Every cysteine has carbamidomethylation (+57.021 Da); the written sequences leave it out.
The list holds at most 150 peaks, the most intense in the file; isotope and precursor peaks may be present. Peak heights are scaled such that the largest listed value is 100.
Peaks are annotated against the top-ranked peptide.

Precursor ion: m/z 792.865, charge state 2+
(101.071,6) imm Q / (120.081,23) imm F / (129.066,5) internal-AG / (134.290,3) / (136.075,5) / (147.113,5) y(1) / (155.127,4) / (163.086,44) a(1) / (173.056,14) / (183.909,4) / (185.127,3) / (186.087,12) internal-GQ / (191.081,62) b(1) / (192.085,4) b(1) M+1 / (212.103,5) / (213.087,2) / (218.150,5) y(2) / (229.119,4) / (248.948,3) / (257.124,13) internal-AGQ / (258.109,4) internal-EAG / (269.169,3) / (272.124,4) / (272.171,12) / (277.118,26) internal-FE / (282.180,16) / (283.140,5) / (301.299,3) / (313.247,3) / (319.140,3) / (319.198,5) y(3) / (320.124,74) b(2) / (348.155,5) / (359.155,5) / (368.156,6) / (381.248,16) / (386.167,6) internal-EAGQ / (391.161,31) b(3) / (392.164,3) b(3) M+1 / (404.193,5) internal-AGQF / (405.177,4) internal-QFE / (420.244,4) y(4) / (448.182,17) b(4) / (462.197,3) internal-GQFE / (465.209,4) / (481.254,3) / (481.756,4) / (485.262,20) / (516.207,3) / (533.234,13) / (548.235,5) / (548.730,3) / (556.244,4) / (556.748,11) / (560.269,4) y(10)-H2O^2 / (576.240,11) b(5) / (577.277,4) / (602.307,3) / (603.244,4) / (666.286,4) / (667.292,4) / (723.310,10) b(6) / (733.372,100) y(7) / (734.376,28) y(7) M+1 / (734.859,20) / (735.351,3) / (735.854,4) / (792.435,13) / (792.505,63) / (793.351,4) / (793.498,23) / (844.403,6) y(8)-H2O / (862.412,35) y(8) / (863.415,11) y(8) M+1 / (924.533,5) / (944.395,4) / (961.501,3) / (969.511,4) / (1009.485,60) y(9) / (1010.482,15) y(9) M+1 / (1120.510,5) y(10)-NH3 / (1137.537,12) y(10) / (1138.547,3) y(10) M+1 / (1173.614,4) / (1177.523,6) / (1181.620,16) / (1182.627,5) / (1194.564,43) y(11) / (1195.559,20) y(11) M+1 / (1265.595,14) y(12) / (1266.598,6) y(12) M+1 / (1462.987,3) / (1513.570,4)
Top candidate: [+43.0058]-FEAGQFEPSETTAK 0.99
Formula: C69H101N17O26
Calculated monoisotopic mass: 1583.7104 Da
Matched intensity: 65%
Backbone bonds with an ion: 11 of 13
Taxon: Homo sapiens
Observed mass: 1583.715 Da
Residues whose order the peaks leave open: P8-E10

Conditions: This one is from Homo sapiens. Recorded for this sample: material: cells; strain: 143B.TK- and its rho0 derivative (mixed); method: SILAC labelling, Q Exactive; silac mix: rho0 cells versus parental 143B.TK- cells. Protein digestion was performed with trypsin. The data were collected using HCD fragmentation.